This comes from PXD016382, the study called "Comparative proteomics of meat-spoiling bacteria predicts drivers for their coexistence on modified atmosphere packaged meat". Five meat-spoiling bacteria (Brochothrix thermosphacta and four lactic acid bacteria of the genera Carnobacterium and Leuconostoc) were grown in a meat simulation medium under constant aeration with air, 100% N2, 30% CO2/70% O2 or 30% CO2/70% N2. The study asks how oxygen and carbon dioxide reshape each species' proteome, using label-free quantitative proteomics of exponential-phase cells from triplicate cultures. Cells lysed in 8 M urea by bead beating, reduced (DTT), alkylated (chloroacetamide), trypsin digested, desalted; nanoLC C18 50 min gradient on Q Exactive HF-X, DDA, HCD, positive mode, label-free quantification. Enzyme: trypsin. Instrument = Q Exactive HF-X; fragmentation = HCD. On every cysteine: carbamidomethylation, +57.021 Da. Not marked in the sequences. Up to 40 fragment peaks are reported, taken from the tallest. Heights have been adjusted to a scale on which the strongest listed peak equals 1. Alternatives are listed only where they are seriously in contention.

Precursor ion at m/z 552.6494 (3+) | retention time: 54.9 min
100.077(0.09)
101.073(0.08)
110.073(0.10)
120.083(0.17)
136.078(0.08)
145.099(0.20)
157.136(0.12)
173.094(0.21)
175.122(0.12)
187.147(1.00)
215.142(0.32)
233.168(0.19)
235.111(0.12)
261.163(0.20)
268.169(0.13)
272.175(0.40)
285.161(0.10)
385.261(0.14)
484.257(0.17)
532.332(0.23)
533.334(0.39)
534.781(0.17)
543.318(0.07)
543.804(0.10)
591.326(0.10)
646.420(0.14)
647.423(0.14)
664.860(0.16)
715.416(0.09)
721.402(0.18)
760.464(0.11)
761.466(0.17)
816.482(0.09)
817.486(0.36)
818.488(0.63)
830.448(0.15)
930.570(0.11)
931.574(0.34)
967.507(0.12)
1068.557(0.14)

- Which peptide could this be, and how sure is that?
  TIIFITHDLNEALR
How sure: very strong, 99%

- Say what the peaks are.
  110.073 [imm H] | 120.083 [imm F] | 175.122 [y(1)] | 187.147 [a(2)] | 215.142 [b(2)] | 484.257 [y(8)^2+] | 534.781 [y(9)^2+] | 591.326 [y(10)^2+] | 664.860 [y(11)^2+] | 715.416 [y(6)] | 721.402 [y(12)^2+] | 830.448 [y(7)] | 967.507 [y(8)] | 1068.557 [y(9)]